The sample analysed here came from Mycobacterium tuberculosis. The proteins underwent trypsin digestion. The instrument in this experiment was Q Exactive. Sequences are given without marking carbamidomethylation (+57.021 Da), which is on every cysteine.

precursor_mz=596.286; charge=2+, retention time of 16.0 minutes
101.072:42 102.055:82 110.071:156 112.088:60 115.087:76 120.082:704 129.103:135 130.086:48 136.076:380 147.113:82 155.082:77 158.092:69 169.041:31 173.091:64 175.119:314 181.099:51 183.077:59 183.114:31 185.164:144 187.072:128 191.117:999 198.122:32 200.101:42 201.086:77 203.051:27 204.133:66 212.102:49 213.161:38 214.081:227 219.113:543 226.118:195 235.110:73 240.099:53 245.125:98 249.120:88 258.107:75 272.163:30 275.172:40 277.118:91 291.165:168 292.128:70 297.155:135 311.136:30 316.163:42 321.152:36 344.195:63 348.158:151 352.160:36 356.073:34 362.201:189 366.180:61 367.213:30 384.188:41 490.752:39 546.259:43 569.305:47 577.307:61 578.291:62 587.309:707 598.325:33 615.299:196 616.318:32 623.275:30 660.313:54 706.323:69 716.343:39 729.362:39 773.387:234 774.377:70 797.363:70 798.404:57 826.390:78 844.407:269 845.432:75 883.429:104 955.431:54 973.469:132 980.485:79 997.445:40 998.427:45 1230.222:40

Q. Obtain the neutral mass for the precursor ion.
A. 1190.557 Da = 2 × (m/z − 1.00728).

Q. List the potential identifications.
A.
#1 AFEAGEPQASGK, probability 99%

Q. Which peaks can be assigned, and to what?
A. 147.113 (y(1)+ +K), 204.133 (y(2)+ +G), 291.165 (y(3)+ +S), 362.201 (y(4)+ +A), 587.309 (y(6)+ +PQ), 716.343 (y(7)+ +E), 773.387 (y(8)+ +G), 844.407 (y(9)+ +A), 973.469 (y(10)+ +E), 219.113 (b(2)+ +AF), 348.158 (b(3)+ +E), 129.103 (y(1)-H2O+), 130.086 (y(1)-NH3+), 344.195 (y(4)-H2O+), 569.305 (y(6)-H2O+), 826.390 (y(9)-H2O+), 955.431 (y(10)-H2O+), 191.117 (a(2)+), 173.091 (internal-EA-CO), 183.077 (internal-EA-H2O), 187.072 (internal-GE), 198.122 (internal-PQ-CO), 200.101 (internal-QA), 201.086 (internal-EA), 226.118 (internal-PQ), 240.099 (internal-EAG-H2O), 249.120 (internal-FE-CO), 258.107 (internal-EAG), 277.118 (internal-FE), 297.155 (internal-PQA), 384.188 (internal-PQAS), 101.072 (immonium Q), 102.055 (immonium E), 120.082 (immonium F)

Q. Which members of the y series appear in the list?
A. y1, y2, y3, y4, y6, y7, y8, y9 and y10.

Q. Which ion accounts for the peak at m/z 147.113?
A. mz=147.113; ion=y(1)+; description=the last residue (K), charge 1+

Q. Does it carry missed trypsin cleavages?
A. None were missed.

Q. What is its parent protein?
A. Nucleotide-binding protein Rv0566c (Rv0566c, P9WFK9), residues 79 to 90.